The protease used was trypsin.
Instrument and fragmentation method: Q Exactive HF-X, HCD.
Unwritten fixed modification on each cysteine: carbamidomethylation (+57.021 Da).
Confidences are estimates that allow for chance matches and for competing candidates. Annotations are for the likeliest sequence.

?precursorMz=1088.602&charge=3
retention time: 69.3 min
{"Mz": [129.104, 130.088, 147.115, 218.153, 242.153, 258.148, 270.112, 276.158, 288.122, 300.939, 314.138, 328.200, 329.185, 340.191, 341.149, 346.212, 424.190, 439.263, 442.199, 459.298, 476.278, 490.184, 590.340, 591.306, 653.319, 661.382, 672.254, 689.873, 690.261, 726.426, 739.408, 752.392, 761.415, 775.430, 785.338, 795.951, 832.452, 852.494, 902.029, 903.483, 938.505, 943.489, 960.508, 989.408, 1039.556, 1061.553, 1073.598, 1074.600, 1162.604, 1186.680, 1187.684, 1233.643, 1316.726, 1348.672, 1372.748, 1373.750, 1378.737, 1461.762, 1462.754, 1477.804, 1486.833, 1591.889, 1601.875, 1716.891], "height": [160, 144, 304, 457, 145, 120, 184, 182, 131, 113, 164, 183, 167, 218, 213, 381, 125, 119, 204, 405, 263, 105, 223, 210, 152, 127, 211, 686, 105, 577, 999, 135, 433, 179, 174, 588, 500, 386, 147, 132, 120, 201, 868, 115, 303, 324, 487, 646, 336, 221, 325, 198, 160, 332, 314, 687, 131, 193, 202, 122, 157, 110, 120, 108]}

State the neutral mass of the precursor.
From (m/z − 1.00728) × 3 we get 3262.784 Da.

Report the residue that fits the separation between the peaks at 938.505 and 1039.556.
The residue mass of threonine (T) is 101.048, which matches the gap of 101.051.

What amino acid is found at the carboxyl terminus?
Lysine, symbol K.

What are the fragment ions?
147.115: y1 | 218.153: y2 | 346.212: y3 | 459.298: y4 | 590.340: y5 | 661.382: y6 | 775.430: y7 | 903.483: y8 | 960.508: y9 | 1061.553: y10 | 1162.604: y11 | 1233.643: y12 | 1348.672: y13 | 1461.762: y14 | 726.426: b6 | 938.505: b8 | 1039.556: b9 | 1378.737: b12 | 689.873: b12^2 | 1477.804: b13 | 739.408: b13^2 | 795.951: b14^2 | 852.494: b15^2 | 902.029: b16^2 | 129.104: y1-H2O | 130.088: y1-NH3 | 328.200: y3-H2O | 329.185: y3-NH3 | 242.153: internal LQ | 314.138: internal PDT | 340.191: internal ELP | 439.263: internal PLEV | 653.319: internal PDTPLE | 1462.754: y14 isotope

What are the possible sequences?
1. VIDRELPDTPLEVLLVLDATTGQNAMLQAK: 0.99
Probably mixed in: EASATDDLGEILQAGLDSIEK (2+), giving 276.158: y2 | 288.122: b3 | 476.278: y4 | 591.306: y5 | 761.415: y7 | 832.452: y8 | 1073.598: y10 | 1186.680: y11 | 1372.748: y13